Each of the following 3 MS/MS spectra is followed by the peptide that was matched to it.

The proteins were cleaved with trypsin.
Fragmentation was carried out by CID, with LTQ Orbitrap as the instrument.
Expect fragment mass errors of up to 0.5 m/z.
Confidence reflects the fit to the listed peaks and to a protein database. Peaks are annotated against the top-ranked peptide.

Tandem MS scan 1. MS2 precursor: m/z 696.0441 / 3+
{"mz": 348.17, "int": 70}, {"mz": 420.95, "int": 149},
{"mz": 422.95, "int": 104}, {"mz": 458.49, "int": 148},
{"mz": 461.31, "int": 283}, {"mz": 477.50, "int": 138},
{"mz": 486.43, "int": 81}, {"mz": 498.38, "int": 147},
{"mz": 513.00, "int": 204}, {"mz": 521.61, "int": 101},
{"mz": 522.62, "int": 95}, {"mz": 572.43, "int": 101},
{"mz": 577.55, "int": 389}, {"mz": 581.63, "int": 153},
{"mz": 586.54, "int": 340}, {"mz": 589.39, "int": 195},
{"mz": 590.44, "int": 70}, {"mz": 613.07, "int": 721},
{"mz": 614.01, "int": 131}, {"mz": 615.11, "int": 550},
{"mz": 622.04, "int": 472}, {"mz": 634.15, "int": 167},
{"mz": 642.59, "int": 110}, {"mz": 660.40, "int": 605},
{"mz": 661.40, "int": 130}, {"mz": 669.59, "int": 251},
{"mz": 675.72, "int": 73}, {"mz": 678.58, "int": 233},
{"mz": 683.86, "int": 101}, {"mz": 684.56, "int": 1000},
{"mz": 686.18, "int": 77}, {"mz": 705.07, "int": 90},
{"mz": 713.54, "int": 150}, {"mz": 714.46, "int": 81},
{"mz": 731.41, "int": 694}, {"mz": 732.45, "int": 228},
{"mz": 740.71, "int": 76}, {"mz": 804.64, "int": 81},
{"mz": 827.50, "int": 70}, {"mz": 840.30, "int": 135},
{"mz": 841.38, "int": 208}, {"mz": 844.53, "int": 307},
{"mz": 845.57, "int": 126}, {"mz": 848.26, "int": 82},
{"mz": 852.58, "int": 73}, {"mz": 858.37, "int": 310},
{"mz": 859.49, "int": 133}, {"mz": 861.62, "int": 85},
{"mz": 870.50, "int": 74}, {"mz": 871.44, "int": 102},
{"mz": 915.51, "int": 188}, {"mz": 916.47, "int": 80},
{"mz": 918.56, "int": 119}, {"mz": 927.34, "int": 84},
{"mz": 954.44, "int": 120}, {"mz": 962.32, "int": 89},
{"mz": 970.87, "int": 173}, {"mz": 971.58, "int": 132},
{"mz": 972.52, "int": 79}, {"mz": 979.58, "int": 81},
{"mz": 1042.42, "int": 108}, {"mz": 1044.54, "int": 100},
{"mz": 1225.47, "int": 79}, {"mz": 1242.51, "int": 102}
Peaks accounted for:
- y3, 348.17
- y4, 461.31
- y5, 589.39
- y6, 660.40
- y7, 731.41
- y8, 844.53
- y8^2+, 422.95
- y9, 915.51
- y9^2+, 458.49
- y10, 1044.54
- y12^2+, 615.11
- y16^2+, 871.44
- y16^3+, 581.63
- y18^2+, 979.58
- b7, 858.37
- b9, 1042.42
- b10^2+, 586.54
- b11, 1242.51
- b11^2+, 622.04
- b12^2+, 678.58
- b17^2+, 927.34
- y8-17, 827.50
- b7-18, 840.30
- b7-17, 841.38
- b8-17, 954.44
- b10-18^2+, 577.55
- b11-17, 1225.47
- b13-18^2+, 705.07
- b15-18^2+, 804.64
- b8^2+ or y14^3+, 486.43
- y5 iso1, 590.44
- y6 iso1, 661.40
- y7 iso1, 732.45
- y8 iso1, 845.57
- b7 iso1, 859.49
- y9 iso1, 916.47
Possible sequences:
1. QTDRELDLAEALAAKLNSK	very high, 99%

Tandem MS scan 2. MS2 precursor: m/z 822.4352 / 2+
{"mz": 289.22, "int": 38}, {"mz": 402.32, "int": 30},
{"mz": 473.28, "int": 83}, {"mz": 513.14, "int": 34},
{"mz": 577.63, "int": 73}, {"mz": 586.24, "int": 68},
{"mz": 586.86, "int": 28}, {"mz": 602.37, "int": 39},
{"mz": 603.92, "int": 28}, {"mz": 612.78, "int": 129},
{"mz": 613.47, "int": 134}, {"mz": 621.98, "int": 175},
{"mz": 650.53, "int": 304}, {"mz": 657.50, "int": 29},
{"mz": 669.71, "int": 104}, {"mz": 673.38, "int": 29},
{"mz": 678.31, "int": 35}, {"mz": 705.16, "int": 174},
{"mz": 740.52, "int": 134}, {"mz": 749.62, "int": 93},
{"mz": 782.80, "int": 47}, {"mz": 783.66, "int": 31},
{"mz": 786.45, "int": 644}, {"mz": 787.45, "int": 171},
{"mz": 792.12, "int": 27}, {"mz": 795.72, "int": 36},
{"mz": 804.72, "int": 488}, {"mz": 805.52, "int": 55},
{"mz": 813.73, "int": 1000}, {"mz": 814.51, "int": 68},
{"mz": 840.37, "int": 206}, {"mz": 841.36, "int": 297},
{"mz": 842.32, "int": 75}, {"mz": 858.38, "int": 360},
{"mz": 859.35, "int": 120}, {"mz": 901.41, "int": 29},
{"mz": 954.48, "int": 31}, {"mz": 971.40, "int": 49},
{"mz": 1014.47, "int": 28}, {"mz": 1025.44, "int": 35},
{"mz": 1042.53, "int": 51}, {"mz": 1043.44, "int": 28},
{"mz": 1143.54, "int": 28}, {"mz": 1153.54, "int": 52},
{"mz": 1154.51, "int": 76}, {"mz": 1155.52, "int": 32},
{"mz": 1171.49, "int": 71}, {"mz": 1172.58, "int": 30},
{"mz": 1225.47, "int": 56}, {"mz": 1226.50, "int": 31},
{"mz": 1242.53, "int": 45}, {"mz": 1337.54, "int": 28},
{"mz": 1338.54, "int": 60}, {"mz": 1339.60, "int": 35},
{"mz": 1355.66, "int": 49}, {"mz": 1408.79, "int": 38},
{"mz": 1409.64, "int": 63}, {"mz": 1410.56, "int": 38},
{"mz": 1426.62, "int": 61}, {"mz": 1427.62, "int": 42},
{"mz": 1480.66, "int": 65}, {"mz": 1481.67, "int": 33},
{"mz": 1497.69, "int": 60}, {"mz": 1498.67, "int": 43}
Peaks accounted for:
- y3, 289.22
- y4, 402.32
- y5, 473.28
- y7, 673.38
- y8, 786.45
- y9, 901.41
- y12^2+, 650.53
- b7, 858.38
- b8, 971.40
- b9, 1042.53
- b10, 1171.49
- b11, 1242.53
- b11^2+, 621.98
- b12, 1355.66
- b13, 1426.62
- b7-18, 840.37
- b7-17, 841.36
- b8-17, 954.48
- b9-17, 1025.44
- b10-18, 1153.54
- b10-17, 1154.51
- b11-17, 1225.47
- b11-18^2+, 612.78
- b12-18, 1337.54
- b12-17, 1338.54
- b13-18, 1408.79
- b13-17, 1409.64
- b14-17, 1480.66
- b14-18^2+, 740.52
- b14^2+ or y14-18^2+, 749.62
- parent-18^2+, 813.73
- y8 iso1, 787.45
- b7-17 iso1, 842.32
- b7 iso1, 859.35
- b9 iso1, 1043.44
- b10-17 iso1, 1155.52
- b10 iso1, 1172.58
- b11-17 iso1, 1226.50
- b12-17 iso1, 1339.60
- b13-17 iso1, 1410.56
- b13 iso1, 1427.62
- b14-17 iso1, 1481.67
Possible sequences:
1. QTDRELDLAEALAAK	very high, 99%

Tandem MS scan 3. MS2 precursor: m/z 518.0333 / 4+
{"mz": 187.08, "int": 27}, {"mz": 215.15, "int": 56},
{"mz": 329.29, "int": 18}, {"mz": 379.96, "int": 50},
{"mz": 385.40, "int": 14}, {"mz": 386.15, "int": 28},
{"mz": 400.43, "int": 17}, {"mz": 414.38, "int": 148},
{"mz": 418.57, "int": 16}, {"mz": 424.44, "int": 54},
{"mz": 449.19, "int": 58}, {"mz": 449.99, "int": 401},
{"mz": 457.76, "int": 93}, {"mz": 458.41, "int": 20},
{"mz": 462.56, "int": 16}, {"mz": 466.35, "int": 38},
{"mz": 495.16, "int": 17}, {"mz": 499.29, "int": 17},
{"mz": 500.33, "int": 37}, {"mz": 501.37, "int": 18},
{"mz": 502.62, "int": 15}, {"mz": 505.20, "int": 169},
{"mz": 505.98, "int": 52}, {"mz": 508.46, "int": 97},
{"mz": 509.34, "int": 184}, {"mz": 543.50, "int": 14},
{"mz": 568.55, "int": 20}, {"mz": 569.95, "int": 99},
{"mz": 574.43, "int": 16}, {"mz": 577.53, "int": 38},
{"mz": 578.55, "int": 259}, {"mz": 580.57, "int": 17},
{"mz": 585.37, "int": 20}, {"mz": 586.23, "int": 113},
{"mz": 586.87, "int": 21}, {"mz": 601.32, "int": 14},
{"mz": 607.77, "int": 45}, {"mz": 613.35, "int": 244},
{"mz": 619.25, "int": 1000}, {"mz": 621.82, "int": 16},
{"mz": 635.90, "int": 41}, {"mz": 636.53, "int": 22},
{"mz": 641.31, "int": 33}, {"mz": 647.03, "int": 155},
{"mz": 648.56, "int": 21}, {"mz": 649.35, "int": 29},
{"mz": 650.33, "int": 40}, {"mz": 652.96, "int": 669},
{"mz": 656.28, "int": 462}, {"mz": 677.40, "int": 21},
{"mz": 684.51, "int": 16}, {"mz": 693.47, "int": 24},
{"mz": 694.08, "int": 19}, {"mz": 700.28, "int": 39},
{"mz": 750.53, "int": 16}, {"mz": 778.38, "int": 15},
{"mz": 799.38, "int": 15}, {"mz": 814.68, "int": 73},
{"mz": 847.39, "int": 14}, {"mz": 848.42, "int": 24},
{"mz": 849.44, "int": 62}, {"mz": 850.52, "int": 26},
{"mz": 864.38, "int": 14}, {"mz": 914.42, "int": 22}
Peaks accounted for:
- y8^2+, 449.99
- y10^2+, 578.55
- y11^2+, 635.90
- y12^2+, 693.47
- y15^2+, 814.68
- y17^3+, 619.25
- y18^3+, 652.96
- b2, 215.15
- b9, 914.42
- b9^2+, 457.76
- b13^2+, 650.33
- y9-18^2+, 505.20
- a2, 187.08
- y7^2+ or a4, 414.38
- b11^2+ or y16^3+, 586.23
- y18-18^3+ or y18-17^3+, 647.03
Possible sequences:
1. ITVKGANDDQEAGINIVRR	very high, 99%